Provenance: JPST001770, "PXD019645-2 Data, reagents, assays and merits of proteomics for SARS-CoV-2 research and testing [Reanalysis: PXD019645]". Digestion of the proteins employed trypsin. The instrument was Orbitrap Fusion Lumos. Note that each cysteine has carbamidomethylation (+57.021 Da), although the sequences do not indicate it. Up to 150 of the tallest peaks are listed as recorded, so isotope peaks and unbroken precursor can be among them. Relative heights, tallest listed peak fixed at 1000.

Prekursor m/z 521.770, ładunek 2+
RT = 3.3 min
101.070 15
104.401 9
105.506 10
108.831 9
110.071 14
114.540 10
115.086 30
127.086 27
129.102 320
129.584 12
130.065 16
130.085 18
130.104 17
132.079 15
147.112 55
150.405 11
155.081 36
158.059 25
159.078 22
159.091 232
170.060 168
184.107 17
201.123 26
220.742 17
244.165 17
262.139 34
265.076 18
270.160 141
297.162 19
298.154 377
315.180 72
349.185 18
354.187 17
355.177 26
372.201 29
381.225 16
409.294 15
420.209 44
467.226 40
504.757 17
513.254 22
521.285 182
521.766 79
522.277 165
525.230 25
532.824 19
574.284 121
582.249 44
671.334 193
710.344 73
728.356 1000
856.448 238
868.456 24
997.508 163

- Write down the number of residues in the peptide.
  It has 10 residues.

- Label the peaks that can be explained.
  147.112 y1 +K, 262.139 y2 +D, 420.209 y4 +SA, 574.284 y6 +PG, 671.334 y7 +P, 728.356 y8 +G, 856.448 y9 +K, 315.180 b2 +WK, 372.201 b3 +G, 129.102 y1-18, 130.085 y1-17, 710.344 y8-18, 298.154 b2-17, 354.187 b3-18, 355.177 b3-17, 513.254 parent-17(2+), 521.766 parent(2+), 127.086 int. GP-28, 155.081 int. GP, 525.230 int. PPGSAD, 159.091 immonium W

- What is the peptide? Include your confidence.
  WKGPPGSADK 99%

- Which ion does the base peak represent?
  Peak m/z 728.356 -> y8: the last 8 residues (GPPGSADK), charge 1+.

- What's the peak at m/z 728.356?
  The ion observed at m/z 728.356 is y8. It represents the last 8 residues (GPPGSADK), charge 1+.